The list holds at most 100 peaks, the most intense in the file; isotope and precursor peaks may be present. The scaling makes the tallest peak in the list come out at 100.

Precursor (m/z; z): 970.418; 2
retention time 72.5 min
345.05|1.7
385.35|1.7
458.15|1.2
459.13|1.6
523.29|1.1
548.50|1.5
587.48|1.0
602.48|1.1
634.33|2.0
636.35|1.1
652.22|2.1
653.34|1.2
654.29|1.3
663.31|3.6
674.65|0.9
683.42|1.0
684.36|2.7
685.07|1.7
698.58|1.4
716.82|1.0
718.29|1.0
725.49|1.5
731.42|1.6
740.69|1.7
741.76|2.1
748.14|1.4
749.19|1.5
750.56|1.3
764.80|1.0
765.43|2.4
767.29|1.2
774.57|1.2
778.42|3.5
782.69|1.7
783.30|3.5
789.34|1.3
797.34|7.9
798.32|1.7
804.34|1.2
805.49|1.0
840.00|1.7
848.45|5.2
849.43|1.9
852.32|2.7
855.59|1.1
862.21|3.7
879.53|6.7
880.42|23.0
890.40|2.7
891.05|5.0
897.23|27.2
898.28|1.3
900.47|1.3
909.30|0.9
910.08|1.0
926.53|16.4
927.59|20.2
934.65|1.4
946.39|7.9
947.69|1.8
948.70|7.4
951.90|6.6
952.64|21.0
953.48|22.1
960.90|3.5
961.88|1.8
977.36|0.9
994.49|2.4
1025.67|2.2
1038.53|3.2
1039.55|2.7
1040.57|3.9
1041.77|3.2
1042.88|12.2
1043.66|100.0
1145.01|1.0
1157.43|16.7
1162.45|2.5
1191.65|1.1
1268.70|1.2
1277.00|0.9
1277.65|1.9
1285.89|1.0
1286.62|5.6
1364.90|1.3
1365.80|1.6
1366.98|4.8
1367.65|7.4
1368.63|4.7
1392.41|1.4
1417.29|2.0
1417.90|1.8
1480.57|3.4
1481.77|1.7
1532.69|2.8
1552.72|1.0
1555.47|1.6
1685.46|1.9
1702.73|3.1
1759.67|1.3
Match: MLYDMENPPADDYFGR[+6.0201] 99%
PTMs: a heavy SILAC label on R16; Formula: C79[13C]6H120N20O28S2; Theoretical neutral mass: 1938.8224 Da; Backbone bonds with an ion: 9 of 15; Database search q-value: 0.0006; Source protein: Lipoma-preferred partner homolog (Lpp, Q8BFW7); Residues: 401-416; Protein's organism: Mus musculus; Residues the ladder does not order: M1-L2, D4-M5, P9-A10, D12-F14, G15-R16
Ion assignments: 663.31: y5; 778.42: y6; 946.39: y8; 1043.66: y9; 1157.43: y10; 1286.62: y11; 1532.69: y13; 848.45: y14^2+; 783.30: b6; 897.23: b7; 994.49: b8; 1162.45: b10; 1702.73: b14; 1025.67: y9-H2O; 765.43: b6-H2O; 880.42: b7-NH3; 898.28: b7 13C

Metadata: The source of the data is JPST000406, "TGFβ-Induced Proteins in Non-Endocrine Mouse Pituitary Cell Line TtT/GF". The specimen is from Mus musculus. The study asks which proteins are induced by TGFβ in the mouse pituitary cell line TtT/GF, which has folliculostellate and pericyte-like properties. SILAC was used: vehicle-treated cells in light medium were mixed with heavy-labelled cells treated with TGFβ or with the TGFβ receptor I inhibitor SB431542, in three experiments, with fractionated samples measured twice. Conditions of this sample: strain: TtT/GF; material: cultured cells; silac mix: vehicle (light) and SB431542 TGFβ receptor I inhibitor (heavy); fraction: fraction 1. Peptides were produced with trypsin as the protease. Spectra were acquired on LTQ Orbitrap. The fragment scans are low resolution (about ±0.5 m/z).